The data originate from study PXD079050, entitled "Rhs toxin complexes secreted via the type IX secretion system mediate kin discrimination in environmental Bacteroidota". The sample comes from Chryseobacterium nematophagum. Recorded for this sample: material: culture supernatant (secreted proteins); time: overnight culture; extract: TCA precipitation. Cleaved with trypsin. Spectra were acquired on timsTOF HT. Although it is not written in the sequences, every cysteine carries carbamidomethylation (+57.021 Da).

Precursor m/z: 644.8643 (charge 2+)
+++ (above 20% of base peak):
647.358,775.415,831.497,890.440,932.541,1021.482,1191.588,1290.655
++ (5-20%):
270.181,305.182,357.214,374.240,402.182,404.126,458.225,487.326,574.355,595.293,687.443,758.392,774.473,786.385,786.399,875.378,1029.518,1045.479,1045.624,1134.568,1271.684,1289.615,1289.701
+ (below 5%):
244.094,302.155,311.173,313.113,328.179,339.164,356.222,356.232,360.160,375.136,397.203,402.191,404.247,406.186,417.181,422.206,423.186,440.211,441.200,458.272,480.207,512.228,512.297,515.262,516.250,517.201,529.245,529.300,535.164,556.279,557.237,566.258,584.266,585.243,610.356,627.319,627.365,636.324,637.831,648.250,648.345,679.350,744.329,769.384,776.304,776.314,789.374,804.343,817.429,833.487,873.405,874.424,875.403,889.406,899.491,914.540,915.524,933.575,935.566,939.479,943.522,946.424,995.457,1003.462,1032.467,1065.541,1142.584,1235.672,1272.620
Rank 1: ENITGSIGLVSAK
Match probability: 0.99
Mods: none
Error: +8.2 ppm
Matched intensity: 25%
Bond coverage: 8 of 12
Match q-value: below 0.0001
Neutral mass: 1287.714 Da
Order not shown by the fragments: E1-N2, G8-L9, S11-K13
Assignments:
244.094	b2
270.181	int(GLV)
305.182	y3
339.164	b3-H2O
357.214	int(GLVS)
404.247	y4
440.211	b4-H2O
441.200	b4-NH3
458.225	b4
574.355	y6
584.266	b6-H2O
585.243	b6-NH3
687.443	y7
774.473	y8
831.497	y9
914.540	y10-H2O
915.524	y10-NH3
932.541	y10
1045.624	y11